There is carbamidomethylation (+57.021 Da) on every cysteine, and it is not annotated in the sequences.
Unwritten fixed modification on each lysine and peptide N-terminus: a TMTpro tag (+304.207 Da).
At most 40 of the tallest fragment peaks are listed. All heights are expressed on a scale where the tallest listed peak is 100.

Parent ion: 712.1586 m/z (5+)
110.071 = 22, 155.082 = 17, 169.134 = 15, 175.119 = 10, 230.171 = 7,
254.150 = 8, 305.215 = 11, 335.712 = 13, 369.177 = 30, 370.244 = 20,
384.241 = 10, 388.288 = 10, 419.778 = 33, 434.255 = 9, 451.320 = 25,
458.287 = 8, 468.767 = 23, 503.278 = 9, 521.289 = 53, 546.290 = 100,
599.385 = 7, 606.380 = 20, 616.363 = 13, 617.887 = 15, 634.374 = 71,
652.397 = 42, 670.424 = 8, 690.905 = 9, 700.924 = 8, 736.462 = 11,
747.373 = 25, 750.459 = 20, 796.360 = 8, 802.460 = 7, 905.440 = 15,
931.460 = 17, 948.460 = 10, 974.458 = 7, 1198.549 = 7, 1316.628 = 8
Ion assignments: 175.119 y1 +R | 546.290 y4 +PHH | 905.440 y7 +PFD | 796.360 y13 2+ | 434.255 b1 +E | 521.289 b2 +S | 634.374 b3 +I | 802.460 b5 +PA | 617.887 b6 2+ +K | 974.458 y8-H3PO4 | 1198.549 y10-H3PO4 | 747.373 y13-H3PO4 2+ | 931.460 y17-H3PO4 2+ | 503.278 b2-H2O | 616.363 b3-H2O | 652.397 b7-H3PO4 2+ | 700.924 b8-H3PO4 2+ | 750.459 b9-H3PO4 2+ | 606.380 a3 | 155.082 PG internal | 254.150 VPG internal | 369.177 PGVD internal | 110.071 immonium H | 305.215 cleaved tag
Ranking:
- ESIPAKS[+79.9663]PVPGVDPVVSHS[+79.9663]PFDPHHR (0.95)
Elemental formula: C141[13C]14H242N38[15N]4O49P2
Calculated mass: 3555.7562 Da
Precursor error: +0.1 ppm
Explained intensity: 71%
Cleavages seen: 9 of 25
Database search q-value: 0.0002
Taxon: Homo sapiens
Observed mass: 3555.757 Da
Order taken from the database: P4-A5, S7-D13, P14-S19, P20-D22, P23-H25

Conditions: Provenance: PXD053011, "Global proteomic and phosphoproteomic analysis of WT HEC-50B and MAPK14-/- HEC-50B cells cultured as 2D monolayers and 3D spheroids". The origin of the sample is Homo sapiens. Sample conditions: strain: HEC-50B; material: cells; time: 12 days culture; extract: phosphopeptides (Fe-NTA enrichment); mixed conditions: wild type and MAPK14 knockout, 2D monolayer and 3D spheroid; fraction: 3. Peptides were produced with trypsin as the protease. Peptides were fragmented with HCD and the spectra were recorded on Orbitrap Exploris 480.